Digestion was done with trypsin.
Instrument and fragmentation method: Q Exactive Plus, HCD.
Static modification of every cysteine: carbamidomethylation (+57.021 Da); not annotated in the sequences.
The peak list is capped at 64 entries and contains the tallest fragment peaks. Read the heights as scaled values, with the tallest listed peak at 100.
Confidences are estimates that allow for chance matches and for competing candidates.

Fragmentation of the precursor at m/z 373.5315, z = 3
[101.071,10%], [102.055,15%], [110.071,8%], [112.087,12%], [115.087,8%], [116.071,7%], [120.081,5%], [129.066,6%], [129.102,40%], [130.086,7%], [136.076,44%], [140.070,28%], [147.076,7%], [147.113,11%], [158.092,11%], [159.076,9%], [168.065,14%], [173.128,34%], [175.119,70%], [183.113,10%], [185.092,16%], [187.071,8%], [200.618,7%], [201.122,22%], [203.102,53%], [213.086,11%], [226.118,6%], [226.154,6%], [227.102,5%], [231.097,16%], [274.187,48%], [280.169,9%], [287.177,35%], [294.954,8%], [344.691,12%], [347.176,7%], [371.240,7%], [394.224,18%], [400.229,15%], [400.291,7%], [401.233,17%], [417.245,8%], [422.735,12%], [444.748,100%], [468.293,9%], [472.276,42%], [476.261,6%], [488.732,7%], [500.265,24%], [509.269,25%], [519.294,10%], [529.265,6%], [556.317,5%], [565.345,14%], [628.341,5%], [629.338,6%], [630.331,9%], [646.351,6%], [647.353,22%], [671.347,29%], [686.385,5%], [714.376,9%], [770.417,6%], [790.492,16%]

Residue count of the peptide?
Residues: 9.

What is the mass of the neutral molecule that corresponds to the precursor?
1117.573 Da, from (m/z − 1.00728) × 3.

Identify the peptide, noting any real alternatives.
TETVDRLER, 0.99

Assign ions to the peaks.
m/z 102.055: imm E
m/z 112.087: imm R-NH3
m/z 158.092: y1-NH3
m/z 175.119: y1
m/z 203.102: a2
m/z 213.086: b2-H2O
m/z 231.097: b2
m/z 287.177: y4++
m/z 344.691: y5++
m/z 394.224: y6++
m/z 417.245: y3
m/z 444.748: y7++
m/z 500.265: y8-H2O++
m/z 509.269: y8++
m/z 556.317: y4-NH3
m/z 671.347: y5-NH3
m/z 770.417: y6-NH3

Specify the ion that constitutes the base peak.
Ion: y7++. m/z: 444.748. Corresponds to the last 7 residues (TVDRLER), charge 2+.

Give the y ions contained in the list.
y1, y3, y4, y5, y6, y7 and y8.